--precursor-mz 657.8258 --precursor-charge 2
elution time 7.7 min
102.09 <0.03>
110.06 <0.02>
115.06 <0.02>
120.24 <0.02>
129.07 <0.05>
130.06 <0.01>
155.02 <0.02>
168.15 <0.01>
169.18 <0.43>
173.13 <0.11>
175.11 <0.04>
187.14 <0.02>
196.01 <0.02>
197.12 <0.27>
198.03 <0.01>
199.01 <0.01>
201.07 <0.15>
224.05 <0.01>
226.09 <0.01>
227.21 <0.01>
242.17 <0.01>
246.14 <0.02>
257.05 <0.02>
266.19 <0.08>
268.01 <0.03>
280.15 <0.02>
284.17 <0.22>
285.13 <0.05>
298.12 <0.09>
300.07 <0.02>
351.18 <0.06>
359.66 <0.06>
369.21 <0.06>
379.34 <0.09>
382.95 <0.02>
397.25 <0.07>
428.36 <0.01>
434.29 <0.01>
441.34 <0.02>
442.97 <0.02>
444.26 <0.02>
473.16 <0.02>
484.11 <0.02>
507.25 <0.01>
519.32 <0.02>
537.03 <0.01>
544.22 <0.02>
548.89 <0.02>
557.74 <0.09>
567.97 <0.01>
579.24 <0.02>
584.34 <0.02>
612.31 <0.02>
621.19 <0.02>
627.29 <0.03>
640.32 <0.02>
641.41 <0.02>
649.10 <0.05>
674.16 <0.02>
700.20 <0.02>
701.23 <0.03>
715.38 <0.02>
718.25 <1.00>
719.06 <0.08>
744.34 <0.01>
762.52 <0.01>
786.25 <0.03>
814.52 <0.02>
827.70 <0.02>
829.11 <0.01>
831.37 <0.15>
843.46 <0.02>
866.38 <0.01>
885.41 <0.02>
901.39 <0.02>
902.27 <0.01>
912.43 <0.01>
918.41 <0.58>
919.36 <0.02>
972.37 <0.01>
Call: AEPVSLPC[Carbamidomethyl]TNAR
Match probability: 99%
Mods: carbamidomethylation on C8 | Mass error: -2.1 ppm | Bonds covered: 7 of 11 | Precursor neutral mass: 1313.637 Da | Order not shown by the fragments: A1-E2, C8-A11
Fragment assignments: y1 = 175.11, y5 = 621.19, y6 = 718.25, y6++ = 359.66, y7 = 831.37, y8 = 918.41, y10++ = 557.74, b2 = 201.07, b3 = 298.12, b4 = 397.25, b5 = 484.11, y6-NH3 = 701.23, b3-H2O = 280.15, b4-H2O = 379.34, a2 = 173.13, a4 = 369.21, y6 isotope = 719.06, y8 isotope = 919.36

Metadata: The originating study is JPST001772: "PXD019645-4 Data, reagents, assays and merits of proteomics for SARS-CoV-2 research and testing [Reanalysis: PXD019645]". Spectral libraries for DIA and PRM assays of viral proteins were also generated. Digest: trypsin. The instrument was Orbitrap Fusion Lumos. Fragment m/z values are accurate only to about 0.5.